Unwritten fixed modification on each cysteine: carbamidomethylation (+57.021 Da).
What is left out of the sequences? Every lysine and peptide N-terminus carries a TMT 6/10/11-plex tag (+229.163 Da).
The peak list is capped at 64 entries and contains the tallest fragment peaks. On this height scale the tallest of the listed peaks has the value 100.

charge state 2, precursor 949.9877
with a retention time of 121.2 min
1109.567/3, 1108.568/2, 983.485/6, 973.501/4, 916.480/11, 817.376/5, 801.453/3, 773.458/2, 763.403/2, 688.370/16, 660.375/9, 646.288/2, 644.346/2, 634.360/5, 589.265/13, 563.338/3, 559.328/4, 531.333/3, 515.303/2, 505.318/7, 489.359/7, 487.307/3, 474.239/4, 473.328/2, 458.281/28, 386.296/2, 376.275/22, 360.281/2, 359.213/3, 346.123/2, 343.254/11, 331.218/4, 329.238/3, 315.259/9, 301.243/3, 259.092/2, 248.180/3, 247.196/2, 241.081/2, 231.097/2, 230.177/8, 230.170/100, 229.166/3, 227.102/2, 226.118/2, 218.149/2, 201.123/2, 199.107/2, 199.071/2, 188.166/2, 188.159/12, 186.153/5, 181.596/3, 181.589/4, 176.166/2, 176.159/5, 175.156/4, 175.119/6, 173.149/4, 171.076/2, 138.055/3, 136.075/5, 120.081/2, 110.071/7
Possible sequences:
- LDTELDGYEEEK (very high)
PTMs: only the fixed ones; Monoisotopic mass: 1897.9562 Da; Mass error: +2.4 ppm; Explained intensity: 62%; Precursor neutral mass: 1897.961 Da; Order taken from the database: none
Annotated peaks:
376.275 → y1
505.318 → y2
634.360 → y3
763.403 → y4
983.485 → y6
343.254 → b1
458.281 → b2
559.328 → b3
688.370 → b4
801.453 → b5
916.480 → b6
973.501 → b7
487.307 → y2-H2O
315.259 → a1
531.333 → a3
660.375 → a4
773.458 → a5
346.123 → internal DTE
136.075 → Imm-Y
230.170 → cleaved tag

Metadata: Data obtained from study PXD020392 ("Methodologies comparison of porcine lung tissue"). organism=Sus scrofa domesticus. Experimental condition: material: lung tissue; tmt mix: control and hydrogen sulfide inhalation lung samples; fraction: fraction 4. Digestion: trypsin. Which instrument and fragmentation? Orbitrap Fusion Lumos and HCD.